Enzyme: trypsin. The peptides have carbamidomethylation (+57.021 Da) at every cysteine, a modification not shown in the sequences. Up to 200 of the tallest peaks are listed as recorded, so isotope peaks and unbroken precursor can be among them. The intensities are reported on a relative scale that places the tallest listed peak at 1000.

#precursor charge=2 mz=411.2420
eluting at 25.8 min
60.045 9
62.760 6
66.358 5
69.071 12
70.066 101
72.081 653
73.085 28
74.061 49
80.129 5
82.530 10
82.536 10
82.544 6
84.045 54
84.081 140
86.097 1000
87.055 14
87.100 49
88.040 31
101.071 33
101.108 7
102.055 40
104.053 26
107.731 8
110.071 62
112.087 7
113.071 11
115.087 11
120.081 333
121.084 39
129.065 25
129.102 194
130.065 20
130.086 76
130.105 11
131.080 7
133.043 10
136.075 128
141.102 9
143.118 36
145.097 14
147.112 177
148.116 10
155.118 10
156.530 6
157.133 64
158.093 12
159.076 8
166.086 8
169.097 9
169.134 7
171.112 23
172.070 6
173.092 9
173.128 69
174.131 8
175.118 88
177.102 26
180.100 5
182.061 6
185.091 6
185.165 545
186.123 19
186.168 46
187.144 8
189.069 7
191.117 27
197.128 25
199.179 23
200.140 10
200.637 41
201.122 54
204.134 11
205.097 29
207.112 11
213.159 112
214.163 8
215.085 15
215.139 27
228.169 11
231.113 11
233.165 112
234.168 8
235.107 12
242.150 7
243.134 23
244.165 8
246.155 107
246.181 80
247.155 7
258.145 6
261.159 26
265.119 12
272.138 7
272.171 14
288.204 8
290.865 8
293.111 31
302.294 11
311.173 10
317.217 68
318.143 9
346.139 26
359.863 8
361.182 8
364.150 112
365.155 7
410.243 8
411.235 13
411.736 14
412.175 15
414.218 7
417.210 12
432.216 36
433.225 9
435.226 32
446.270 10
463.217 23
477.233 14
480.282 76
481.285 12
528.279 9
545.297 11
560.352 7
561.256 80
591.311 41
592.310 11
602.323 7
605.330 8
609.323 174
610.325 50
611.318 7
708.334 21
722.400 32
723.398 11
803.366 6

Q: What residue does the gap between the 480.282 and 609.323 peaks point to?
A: Delta = 129.041; match: glutamate (E) (residue mass 129.043).

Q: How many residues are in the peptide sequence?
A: Peptide length = 7 residues.

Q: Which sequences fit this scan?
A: VIEYAVK [0.99]

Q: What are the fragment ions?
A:
  72.081 V immonium
  73.085 V immonium M+1
  84.045 E-H2O immonium
  84.081 K-NH3 immonium
  86.097 L/I immonium
  87.100 L/I immonium M+1
  101.108 K immonium
  102.055 E immonium
  129.102 y1-H2O
  130.086 y1-NH3
  130.105 y1-H2O M+1
  136.075 Y immonium
  143.118 int AV-CO
  147.112 y1
  148.116 y1 M+1
  171.112 int AV
  185.165 a2
  186.168 a2 M+1
  207.112 int YA-CO
  213.159 b2
  214.163 b2 M+1
  215.139 int IE-CO
  228.169 y2-H2O
  235.107 int YA
  243.134 int IE
  246.181 y2
  265.119 int EY-CO
  293.111 int EY
  317.217 y3
  346.139 int EYA-H2O
  364.150 int EYA
  365.155 int EYA M+1
  463.217 int EYAV
  477.233 int IEYA
  480.282 y4
  481.285 y4 M+1
  591.311 y5-H2O
  592.310 y5-H2O M+1
  609.323 y5
  610.325 y5 M+1
  722.400 y6
  723.398 y6 M+1

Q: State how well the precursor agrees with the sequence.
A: The calculated value is m/z 411.2420, and the resulting error is 0.0 ppm.

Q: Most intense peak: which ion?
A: m/z 86.097 is labelled L/I immonium, which refers to the immonium ion of leucine or isoleucine.